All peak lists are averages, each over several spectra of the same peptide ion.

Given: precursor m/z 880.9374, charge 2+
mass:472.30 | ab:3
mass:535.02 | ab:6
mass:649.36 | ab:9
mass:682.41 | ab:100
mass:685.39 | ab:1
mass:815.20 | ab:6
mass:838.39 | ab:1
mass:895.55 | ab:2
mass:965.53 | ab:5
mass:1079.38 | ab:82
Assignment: Q[Gln->pyro-Glu]PYYLMSNVPLNNPK
Assignment confidence: very likely, 90%
Formula: C81H121N19O23S | Intensity explained: 90% | Bonds covered: 3 of 14 | From protein: High molecular weight rhoptry protein 2 (RhopH2, C0H571) | Location: 1174-1188 | Organism: Plasmodium falciparum | Order taken from the database: Q1-S7, N8-V9, P10-L11, N12-K15
Peaks accounted for: 472.30 (y4), 682.41 (y6), 838.39 (a7), 895.55 (y8), 965.53 (y9-NH3), 1079.38 (b9)

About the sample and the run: This sample is of Plasmodium falciparum origin. Fragmentation was carried out by CID. Low-resolution MS/MS; allow 0.5 m/z on fragment masses.